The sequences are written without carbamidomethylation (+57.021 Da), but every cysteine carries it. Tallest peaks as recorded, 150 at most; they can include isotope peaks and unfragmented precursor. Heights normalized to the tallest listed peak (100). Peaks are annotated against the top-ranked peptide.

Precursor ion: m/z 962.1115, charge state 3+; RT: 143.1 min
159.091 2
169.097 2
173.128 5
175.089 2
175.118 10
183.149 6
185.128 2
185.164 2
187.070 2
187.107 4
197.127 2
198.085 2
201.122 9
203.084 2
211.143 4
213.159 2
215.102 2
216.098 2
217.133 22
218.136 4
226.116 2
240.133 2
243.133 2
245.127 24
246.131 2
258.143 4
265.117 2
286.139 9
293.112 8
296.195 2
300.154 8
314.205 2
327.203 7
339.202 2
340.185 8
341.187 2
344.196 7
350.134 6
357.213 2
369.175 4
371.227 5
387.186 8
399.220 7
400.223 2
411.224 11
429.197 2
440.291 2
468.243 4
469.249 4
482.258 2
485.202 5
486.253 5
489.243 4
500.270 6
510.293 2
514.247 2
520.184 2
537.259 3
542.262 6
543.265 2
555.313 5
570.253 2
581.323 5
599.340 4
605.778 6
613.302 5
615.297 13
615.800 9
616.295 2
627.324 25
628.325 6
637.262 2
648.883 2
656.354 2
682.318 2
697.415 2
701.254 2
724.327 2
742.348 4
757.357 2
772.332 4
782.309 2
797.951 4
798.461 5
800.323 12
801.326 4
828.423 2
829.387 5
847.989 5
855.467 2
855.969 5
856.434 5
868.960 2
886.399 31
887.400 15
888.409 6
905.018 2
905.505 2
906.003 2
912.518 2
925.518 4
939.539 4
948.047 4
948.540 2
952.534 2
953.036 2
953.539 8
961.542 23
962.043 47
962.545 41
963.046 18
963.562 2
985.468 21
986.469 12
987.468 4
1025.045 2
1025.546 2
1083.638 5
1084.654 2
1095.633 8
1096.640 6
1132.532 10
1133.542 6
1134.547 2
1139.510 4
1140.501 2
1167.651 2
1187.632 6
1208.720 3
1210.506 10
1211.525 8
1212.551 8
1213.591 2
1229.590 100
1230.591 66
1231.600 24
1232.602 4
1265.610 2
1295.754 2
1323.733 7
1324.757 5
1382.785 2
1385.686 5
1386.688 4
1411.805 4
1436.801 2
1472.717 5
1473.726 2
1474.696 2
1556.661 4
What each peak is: 175.118 -> y1, 627.324 -> y5, 742.348 -> y6, 829.387 -> y7, 886.399 -> y8, 985.468 -> y9, 1132.532 -> y10, 1229.590 -> y11, 615.297 -> y11^2+, 1385.686 -> y13, 1472.717 -> y14, 293.112 -> b2, 350.134 -> b3, 701.254 -> b6, 800.323 -> b7, 1139.510 -> b10, 1556.661 -> b15, 724.327 -> y6-H2O, 1212.551 -> y11-NH3, 782.309 -> b7-H2O, 265.117 -> a2, 772.332 -> a7, 175.089 -> internal AM-CO, 183.149 -> internal PL-CO, 187.070 -> internal EG, 197.127 -> internal VP, 198.085 -> internal ASG-H2O, 203.084 -> internal AM, 211.143 -> internal PL, 216.098 -> internal ASG, 217.133 -> internal PF-CO, 243.133 -> internal LE, 245.127 -> internal PF, 340.185 -> internal PLE, 344.196 -> internal VPF, 411.224 -> internal PLEA, 542.262 -> internal PLEAM, 613.302 -> internal PLEAMA, 218.136 -> internal PF-CO 13C, 246.131 -> internal PF 13C, 341.187 -> internal PLE 13C, 543.265 -> internal PLEAM 13C, 615.800 -> y11^2+ 13C, 628.325 -> y5 13C, 801.326 -> b7 13C, 887.400 -> y8 13C, 888.409 -> y8 13C2, 986.469 -> y9 13C, 987.468 -> y9 13C2, 1133.542 -> y10 13C, 1134.547 -> y10 13C2, 1230.591 -> y11 13C, 1231.600 -> y11 13C2, 1232.602 -> y11 13C3, 1386.688 -> y13 13C, 1473.726 -> y14 13C
Possible sequences:
* YEGYGMVPLEAMASGVPFVGSDTGFFR (99%)
Modifications: none
Molecular formula: C132H190N30O39S2
Mass error: -4.2 ppm
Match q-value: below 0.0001
From protein: Lipopolysaccharide core biosynthesis mannosyltransferase (lpcC, Q5LPP7)
Location: 252-278
Species: Ruegeria pomeroyi
Order not fixed by the main ion series: Y1-E2, Y4-M6, P8-E10, A11-A13, T23-F26

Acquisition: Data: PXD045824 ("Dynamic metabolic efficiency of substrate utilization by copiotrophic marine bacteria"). The study covers Alteromonas macleodii and Ruegeria pomeroyi DSS-3. Sample details: strain: DSS-3; material: cells; medium: glucose + acetate. Protein digestion was performed with trypsin. The instrument in this experiment was Orbitrap Fusion.